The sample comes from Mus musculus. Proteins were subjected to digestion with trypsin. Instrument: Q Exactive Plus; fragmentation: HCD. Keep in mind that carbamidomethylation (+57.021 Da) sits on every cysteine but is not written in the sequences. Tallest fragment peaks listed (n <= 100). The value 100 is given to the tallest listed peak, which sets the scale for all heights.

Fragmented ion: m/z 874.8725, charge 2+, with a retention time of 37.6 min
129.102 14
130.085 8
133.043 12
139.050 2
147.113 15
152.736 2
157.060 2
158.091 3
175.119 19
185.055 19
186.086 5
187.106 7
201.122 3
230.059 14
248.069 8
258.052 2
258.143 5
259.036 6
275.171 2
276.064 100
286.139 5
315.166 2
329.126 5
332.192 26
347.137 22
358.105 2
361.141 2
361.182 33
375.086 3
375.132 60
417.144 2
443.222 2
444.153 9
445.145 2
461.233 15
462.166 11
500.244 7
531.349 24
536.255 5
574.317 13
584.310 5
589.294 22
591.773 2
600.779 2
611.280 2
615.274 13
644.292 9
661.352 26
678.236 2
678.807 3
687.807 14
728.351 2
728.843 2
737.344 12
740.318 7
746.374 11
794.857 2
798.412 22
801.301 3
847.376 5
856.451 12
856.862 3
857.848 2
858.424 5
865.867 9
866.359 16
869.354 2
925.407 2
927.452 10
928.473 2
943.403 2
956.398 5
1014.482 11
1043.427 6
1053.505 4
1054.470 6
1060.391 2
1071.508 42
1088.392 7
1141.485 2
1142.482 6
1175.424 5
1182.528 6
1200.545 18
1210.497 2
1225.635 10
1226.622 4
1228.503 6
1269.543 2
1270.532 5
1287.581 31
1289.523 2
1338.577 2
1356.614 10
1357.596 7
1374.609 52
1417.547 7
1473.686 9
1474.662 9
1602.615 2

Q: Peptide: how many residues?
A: Its length is 16 residues.

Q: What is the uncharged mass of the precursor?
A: 1747.730 Da, which is the difference m/z − 1.00728 multiplied by 2.

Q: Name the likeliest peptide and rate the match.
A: CN[+0.9840]VSSEGSEHSLEGQK 99%

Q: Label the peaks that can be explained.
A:
y1-H2O 129.10
y1-NH3 130.09
a1 133.04
y1 147.11
internal GQ-CO 158.09
internal GQ 186.09
internal VS 187.11
internal SL 201.12
a2 248.07
b2-H2O 258.05
y2-NH3 258.14
b2-NH3 259.04
y2 275.17
b2 276.06
y3-NH3 315.17
y3 332.19
a3 347.14
b3-NH3 358.11
b3 375.13
y4-H2O 443.22
b4-H2O 444.15
y4 461.23
b4 462.17
y10²⁺ 536.26
y5 574.32
y11-H2O²⁺ 591.77
y11²⁺ 600.78
y12²⁺ 644.29
y6 661.35
b6 678.24
y13-H2O²⁺ 678.81
y13²⁺ 687.81
y14²⁺ 737.34
y15²⁺ 794.86
y7 798.41
p-H2O²⁺ 865.87
p-NH3²⁺ 866.36
y8 927.45
y9 1014.48
y10-NH3 1054.47
a10 1060.39
y10 1071.51
b10 1088.39
b11 1175.42
y11-H2O 1182.53
y11 1200.55
y12 1287.58
y13-NH3 1357.60
y13 1374.61
b13 1417.55
y14 1473.69
b15 1602.62

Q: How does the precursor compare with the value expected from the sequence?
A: Calculation gives m/z 874.8732, hence an error of -0.8 ppm.

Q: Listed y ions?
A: y1, y2, y3, y4, y5, y6, y7, y8, y9, y10, y11, y12, y13, y14 and y15.

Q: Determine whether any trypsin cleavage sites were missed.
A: None.